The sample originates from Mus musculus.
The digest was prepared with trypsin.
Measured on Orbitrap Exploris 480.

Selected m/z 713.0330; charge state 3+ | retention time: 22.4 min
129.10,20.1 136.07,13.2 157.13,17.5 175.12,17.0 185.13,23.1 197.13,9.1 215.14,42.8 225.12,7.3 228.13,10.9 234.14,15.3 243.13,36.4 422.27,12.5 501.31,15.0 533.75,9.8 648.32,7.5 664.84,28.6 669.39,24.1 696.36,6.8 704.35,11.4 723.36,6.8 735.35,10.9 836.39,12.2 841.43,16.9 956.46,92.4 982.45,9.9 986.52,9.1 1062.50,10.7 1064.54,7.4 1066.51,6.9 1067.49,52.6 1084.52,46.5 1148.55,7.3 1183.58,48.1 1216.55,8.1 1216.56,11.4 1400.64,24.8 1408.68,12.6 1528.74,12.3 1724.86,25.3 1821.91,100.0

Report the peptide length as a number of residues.
21 residues in total.

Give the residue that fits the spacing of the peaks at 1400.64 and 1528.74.
It works out to 128.10, which fits lysine (K) (residue mass 128.09).

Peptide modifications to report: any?
No, there is none to report.

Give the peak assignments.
{"234.14": "y2 +SK", "648.32": "y6", "735.35": "y7 +S", "836.39": "y8 +T", "1216.56": "y12", "1400.64": "y14 +PS", "1528.74": "y15 +K", "1724.86": "y17 +PV", "1821.91": "y18 +P", "185.13": "b2 +AL", "129.10": "y1-H2O", "157.13": "a2", "422.27": "internal PPVK"}

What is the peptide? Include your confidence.
ALMPPVKPSPGPETSAVEDSK
How sure: 99%
Lower-ranked matches: nothing close

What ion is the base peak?
m/z 1821.91, ion y18, the last 18 residues (PPVKPSPGPETSAVEDSK), charge 1+.

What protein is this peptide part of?
Pleckstrin homology domain-containing family O member 2 (Plekho2, Q8K124), residues 203 to 223.

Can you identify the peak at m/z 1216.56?
m/z 1216.56, ion y12, the last 12 residues (PGPETSAVEDSK), charge 1+.

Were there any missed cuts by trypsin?
No missed sites.